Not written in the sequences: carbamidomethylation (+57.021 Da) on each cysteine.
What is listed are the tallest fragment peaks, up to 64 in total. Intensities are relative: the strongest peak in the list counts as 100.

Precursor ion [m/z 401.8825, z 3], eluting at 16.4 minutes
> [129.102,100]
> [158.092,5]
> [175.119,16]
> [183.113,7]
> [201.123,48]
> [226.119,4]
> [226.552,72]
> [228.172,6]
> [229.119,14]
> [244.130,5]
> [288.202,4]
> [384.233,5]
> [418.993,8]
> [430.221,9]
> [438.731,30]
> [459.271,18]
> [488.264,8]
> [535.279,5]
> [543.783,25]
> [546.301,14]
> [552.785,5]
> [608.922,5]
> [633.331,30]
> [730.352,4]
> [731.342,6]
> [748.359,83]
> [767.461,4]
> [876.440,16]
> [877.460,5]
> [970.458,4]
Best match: VEVKDSSGNLR
P(correct): 0.99
Formula: C49H86N16O19; Mass error: +0.1 ppm; Cleavages seen: 9 of 10; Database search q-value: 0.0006; Species: Fervidobacterium changbaicum; Neutral mass: 1202.626 Da; Order not shown by the fragments: G8-N9
Peaks accounted for:
- 158.092: y_1-NH3
- 175.119: y_1
- 201.123: a_2
- 228.172: int VK
- 229.119: b_2
- 244.130: int KD
- 288.202: y_2
- 384.233: y_3-H2O
- 430.221: y_8-NH3++
- 438.731: y_8++
- 459.271: y_4
- 488.264: y_9++
- 543.783: y_10-H2O++
- 546.301: y_5
- 552.785: y_10++
- 633.331: y_6
- 730.352: y_7-H2O
- 731.342: y_7-NH3
- 748.359: y_7
- 876.440: y_8

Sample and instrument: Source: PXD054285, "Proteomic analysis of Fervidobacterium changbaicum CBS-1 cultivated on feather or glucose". Biological source: Fervidobacterium changbaicum. Sample conditions: strain: CBS-1; genome: CP026721. The proteins had been digested by trypsin. Acquisition instrument: Orbitrap Exploris 480.